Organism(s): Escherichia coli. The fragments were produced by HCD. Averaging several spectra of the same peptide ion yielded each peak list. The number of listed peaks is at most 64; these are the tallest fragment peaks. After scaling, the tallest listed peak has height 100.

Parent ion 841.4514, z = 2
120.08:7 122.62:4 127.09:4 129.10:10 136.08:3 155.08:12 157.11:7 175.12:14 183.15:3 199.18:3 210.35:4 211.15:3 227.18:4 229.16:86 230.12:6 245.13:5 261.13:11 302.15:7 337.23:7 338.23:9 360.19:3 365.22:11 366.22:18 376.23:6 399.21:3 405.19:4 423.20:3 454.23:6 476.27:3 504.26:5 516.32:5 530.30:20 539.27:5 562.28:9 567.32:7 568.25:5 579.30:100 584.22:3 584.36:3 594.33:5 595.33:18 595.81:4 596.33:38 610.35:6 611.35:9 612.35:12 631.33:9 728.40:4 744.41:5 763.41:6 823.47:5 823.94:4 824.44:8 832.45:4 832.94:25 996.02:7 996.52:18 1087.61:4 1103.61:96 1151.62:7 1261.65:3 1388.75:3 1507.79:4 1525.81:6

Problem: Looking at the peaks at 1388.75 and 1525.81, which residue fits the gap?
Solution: The match is histidine (H): gap 137.06, residue mass 137.06.

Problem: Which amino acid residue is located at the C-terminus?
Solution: R, arginine.

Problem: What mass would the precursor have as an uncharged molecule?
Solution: 1680.888 Da, the result of (m/z minus 1.00728) times 2.

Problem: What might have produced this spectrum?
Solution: RHGLDPAQMALAFVR (0.99)

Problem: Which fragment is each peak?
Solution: 175.12 = y1, 1103.61 = y10, 1388.75 = y13, 1525.81 = y14, 763.41 = y14++, 579.30 = b5, 539.27 = b10++, 595.81 = b11++, 1261.65 = b12, 631.33 = b12++, 1507.79 = b14, 157.11 = y1-H2O, 562.28 = b5-NH3, 832.45 = precursor-H2O++, 832.94 = precursor-NH3++, 423.20 = internal-HGLD, 120.08 = immonium F

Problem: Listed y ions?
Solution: y1, y10, y13 and y14.

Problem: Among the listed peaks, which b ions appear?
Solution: b5, b10, b11, b12 and b14.

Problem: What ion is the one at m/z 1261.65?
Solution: The peak at m/z 1261.65 is b12: the first 12 residues (RHGLDPAQMALA), charge 1+.